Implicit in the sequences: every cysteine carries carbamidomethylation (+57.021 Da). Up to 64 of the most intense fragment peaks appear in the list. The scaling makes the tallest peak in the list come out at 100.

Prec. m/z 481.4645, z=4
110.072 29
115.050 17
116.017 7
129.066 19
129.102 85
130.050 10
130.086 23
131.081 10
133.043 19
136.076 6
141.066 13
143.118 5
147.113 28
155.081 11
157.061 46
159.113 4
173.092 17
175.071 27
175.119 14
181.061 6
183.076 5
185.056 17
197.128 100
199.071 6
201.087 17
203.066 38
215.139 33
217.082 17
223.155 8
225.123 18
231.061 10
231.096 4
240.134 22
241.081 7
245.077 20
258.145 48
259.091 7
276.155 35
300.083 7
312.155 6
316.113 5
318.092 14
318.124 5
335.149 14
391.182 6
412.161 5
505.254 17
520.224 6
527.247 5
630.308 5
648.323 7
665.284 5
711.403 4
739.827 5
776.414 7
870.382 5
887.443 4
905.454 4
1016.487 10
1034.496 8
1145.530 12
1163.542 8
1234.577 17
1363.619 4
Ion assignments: y1-H2O at 129.102; y1-NH3 at 130.086; y1 at 147.113; a2 at 215.139; b2-H2O at 225.123; y2-H2O at 258.145; y2 at 276.155; int. SDD-H2O at 300.083; b3-H2O at 312.155; int. DEA at 316.113; int. SDD at 318.092; y3 at 391.182; y4 at 520.224; y5-H2O at 630.308; y5 at 648.323; y12 2+ at 739.827; y6 at 776.414; y7-H2O at 887.443; y7 at 905.454; y8-H2O at 1016.487; y8 at 1034.496; y9-H2O at 1145.530; y9 at 1163.542; y10 at 1234.577; y11 at 1363.619
Call: ELSDDEAEEEKKEDEK (confidence 99%)
Chemical formula: C77H123N19O38 | Monoisotopic mass: 1921.8276 Da | Measured neutral mass: 1921.829 Da | Stretches of unproven order: E1-D4

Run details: Species in the dataset: Spodoptera frugiperda and Trichoplusia ni. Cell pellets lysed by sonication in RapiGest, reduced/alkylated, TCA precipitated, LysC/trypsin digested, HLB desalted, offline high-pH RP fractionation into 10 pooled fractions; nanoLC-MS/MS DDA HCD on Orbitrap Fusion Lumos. enzyme=trypsin. Fragment m/z values are singly charged equivalents where a charge could be assigned, and as recorded otherwise.